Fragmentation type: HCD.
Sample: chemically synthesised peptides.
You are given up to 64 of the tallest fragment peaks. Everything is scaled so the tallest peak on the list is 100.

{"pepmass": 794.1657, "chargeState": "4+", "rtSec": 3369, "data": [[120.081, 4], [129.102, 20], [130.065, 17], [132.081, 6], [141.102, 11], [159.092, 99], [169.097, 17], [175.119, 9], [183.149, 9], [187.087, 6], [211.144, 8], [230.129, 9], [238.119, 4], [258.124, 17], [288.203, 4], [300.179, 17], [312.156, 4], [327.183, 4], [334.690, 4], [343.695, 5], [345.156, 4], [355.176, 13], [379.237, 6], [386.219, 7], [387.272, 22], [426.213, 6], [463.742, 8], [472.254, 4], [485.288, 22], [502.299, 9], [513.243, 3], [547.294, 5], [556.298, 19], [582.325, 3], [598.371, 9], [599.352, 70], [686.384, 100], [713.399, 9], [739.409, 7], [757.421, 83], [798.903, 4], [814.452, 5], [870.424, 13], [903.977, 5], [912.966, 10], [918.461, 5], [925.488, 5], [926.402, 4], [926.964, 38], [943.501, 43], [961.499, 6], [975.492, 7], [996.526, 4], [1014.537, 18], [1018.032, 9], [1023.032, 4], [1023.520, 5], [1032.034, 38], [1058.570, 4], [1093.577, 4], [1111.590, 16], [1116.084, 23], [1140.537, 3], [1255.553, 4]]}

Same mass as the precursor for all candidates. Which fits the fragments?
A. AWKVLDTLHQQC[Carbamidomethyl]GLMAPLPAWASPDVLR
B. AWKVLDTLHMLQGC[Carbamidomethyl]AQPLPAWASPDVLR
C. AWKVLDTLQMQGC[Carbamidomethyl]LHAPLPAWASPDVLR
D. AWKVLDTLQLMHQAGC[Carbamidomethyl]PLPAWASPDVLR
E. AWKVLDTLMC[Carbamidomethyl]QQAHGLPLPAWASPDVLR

E, that is, AWKVLDTLMC[Carbamidomethyl]QQAHGLPLPAWASPDVLR. Tally of matched b and y ions: 24 for A, 24 for B, 24 for C, 24 for D and 26 for E.

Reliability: secure
Assigned peaks: 175.119 (y1); 288.203 (y2); 387.272 (y3); 502.299 (y4); 599.352 (y5); 300.179 (y5^2); 686.384 (y6); 343.695 (y6^2); 757.421 (y7); 943.501 (y8); 472.254 (y8^2); 1014.537 (y9); 1111.590 (y10); 556.298 (y10^2); 258.124 (b2); 386.219 (b3); 485.288 (b4); 598.371 (b5); 713.399 (b6); 814.452 (b7); 1058.570 (b9); 870.424 (b15^2); 926.964 (b16^2); 975.492 (b17^2); 1032.034 (b18^2); 1116.084 (b20^2); 582.325 (y5-17); 334.690 (y6-18^2); 739.409 (y7-18); 925.488 (y8-18); 463.742 (y8-17^2); 996.526 (y9-18); 1093.577 (y10-18); 547.294 (y10-18^2); 1023.032 (b18-18^2); 1023.520 (b18-17^2); 230.129 (a2); 141.102 (int(PA-28)); 169.097 (int(PA)); 183.149 (int(LP-28)); 211.144 (int(LP)); 312.156 (int(PDV)); 345.156 (int(WAS)); 355.176 (int(PAW)); 379.237 (int(PLPA)); 426.213 (int(PAWA)); 513.243 (int(PAWAS)); 159.092 (immonium W)